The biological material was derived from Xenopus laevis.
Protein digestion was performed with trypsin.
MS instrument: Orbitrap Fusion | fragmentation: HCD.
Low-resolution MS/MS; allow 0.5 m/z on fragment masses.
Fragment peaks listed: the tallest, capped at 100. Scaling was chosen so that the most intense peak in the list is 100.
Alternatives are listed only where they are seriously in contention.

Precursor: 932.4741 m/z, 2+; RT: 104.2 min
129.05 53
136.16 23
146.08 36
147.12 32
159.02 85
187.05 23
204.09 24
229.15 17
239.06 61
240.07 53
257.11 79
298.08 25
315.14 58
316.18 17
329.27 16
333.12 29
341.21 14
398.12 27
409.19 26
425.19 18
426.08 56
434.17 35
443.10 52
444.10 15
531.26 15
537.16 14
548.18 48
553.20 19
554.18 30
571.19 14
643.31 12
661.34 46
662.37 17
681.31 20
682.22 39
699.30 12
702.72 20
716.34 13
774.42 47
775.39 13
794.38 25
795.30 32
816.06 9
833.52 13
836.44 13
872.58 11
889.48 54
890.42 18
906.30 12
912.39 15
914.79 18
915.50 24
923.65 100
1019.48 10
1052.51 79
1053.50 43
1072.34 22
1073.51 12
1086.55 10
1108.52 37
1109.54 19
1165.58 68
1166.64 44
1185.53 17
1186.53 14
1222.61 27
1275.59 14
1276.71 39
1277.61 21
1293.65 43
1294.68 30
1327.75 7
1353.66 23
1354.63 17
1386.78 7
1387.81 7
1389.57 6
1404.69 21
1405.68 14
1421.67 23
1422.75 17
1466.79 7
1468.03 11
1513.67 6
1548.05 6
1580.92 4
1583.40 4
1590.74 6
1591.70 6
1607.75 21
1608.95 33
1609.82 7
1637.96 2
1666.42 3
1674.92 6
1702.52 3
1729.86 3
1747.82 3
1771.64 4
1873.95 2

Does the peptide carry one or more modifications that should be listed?
No.

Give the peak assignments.
147.12: y1 +K
333.12: y2 +W
434.17: y3 +T
548.18: y4 +N
661.34: y5 +L
774.42: y6 +I
889.48: y7 +D
1052.51: y8 +Y
1165.58: y9 +L
1293.65: y10 +Q
1421.67: y11 +Q
1607.75: y12 +W
257.11: b2 +QQ
443.10: b3 +W
571.19: b4 +Q
699.30: b5 +Q
129.05: y1-H2O
315.14: y2-H2O
531.26: y4-NH3
643.31: y5-H2O
1275.59: y10-H2O
1404.69: y11-NH3
1590.74: y12-NH3
239.06: b2-H2O
425.19: b3-H2O
426.08: b3-NH3
553.20: b4-H2O
554.18: b4-NH3
681.31: b5-H2O
682.22: b5-NH3
794.38: b6-H2O
795.30: b6-NH3
1185.53: b9-H2O
1513.67: b12-H2O
229.15: a2
923.65: p-H2O(2+)
136.16: immonium Y
159.02: immonium W
444.10: b3 isotope
662.37: y5 isotope
775.39: y6 isotope
890.42: y7 isotope
1053.50: y8 isotope
1166.64: y9 isotope
1294.68: y10 isotope
1405.68: y11-NH3 isotope
1422.75: y11 isotope
1591.70: y12-NH3 isotope

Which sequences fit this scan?
QQWQQLYDILNTWK (0.99)

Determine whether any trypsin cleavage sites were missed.
Zero missed sites.

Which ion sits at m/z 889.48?
The peak at m/z 889.48 is assigned to y7, which represents the last 7 residues (DILNTWK), charge 1+.